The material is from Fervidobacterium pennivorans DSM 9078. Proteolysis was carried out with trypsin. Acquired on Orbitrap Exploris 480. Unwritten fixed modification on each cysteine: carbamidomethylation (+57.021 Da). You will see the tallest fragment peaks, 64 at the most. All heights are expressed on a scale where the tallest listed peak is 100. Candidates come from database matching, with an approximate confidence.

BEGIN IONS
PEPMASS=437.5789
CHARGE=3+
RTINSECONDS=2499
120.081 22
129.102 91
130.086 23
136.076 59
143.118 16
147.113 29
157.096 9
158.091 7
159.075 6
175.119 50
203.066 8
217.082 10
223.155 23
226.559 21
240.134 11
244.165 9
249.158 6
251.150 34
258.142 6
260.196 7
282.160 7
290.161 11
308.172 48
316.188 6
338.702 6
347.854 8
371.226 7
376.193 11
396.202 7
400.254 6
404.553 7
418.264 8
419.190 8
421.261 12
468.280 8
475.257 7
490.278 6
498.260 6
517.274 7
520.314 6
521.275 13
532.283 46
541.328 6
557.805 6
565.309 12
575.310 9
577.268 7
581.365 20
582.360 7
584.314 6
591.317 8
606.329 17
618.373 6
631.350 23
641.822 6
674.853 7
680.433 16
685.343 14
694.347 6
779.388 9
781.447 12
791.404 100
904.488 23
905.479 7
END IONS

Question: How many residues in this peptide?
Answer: The peptide is 11 residues long.

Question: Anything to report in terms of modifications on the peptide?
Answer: No, none.

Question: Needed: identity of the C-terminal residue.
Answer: Arginine (R).

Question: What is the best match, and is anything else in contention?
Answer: VGIHLPEKFDR (secure)

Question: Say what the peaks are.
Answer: 791.404 is y6, 129.102 is a2, 175.119 is y1, 308.172 is internal-GIH, 904.488 is y7, 120.081 is F immonium, 606.329 is y10^2, 521.275 is y8^2, 565.309 is y4, 157.096 is b2, 347.854 is y8^3, 158.091 is y1-NH3, 396.202 is y6^2, 404.553 is y10^3, 694.347 is y5, 520.314 is b5
Probably mixed in: KEIPIVVGVSNR (3+, m/z 437.60): 258.142 is b2, 371.226 is b3, 376.193 is y3, 468.280 is b4, 532.283 is y5, 581.365 is b5, 631.350 is y6, 680.433 is b6